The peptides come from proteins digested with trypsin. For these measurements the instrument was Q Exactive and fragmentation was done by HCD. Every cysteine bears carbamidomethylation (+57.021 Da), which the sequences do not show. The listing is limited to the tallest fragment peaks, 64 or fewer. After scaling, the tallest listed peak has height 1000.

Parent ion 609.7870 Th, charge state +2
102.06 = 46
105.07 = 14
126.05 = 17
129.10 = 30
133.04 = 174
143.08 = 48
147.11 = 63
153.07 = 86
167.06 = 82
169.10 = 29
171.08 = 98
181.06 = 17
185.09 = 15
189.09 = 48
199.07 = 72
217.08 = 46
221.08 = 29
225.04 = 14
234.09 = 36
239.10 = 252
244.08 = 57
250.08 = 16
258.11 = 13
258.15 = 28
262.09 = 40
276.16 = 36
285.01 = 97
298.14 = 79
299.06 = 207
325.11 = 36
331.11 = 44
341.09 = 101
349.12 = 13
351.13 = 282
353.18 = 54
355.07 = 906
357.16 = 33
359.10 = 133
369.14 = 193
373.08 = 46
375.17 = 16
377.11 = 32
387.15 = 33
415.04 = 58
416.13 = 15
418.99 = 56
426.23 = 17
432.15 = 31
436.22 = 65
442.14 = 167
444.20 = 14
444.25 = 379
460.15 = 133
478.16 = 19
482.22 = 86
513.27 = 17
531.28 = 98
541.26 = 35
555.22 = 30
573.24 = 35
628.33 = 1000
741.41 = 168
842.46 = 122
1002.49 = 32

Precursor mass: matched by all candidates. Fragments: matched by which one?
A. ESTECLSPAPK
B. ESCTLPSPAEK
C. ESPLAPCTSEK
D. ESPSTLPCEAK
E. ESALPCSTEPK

The answer is ESCTLPSPAEK, option B. Count the b and y ions that match: 3 for A, 11 for B, 4 for C, 3 for D and 3 for E.

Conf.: 99%
Fragment annotation:
628.33 y6
444.25 y4
133.04 Imm-C(cam)
741.41 y7
359.10 b3-H2O
460.15 b4-H2O
842.46 y8
531.28 y5
482.22 int(PSPAE)
298.14 int(PAE)
199.07 b2-H2O
147.11 y1
244.08 int(CT-H2O)
353.18 int(PSPA)
189.09 a2
217.08 b2
102.06 a1
262.09 int(CT)
234.09 int(CT-CO)
276.16 y2
573.24 b5-H2O
357.16 int(CTL-H2O)
1002.49 y9
377.11 b3
129.10 y1-H2O
169.10 int(PA)
258.15 y2-H2O
478.16 b4
426.23 y4-H2O
513.27 y5-H2O
375.17 int(CTL)
185.09 int(PS)
349.12 a3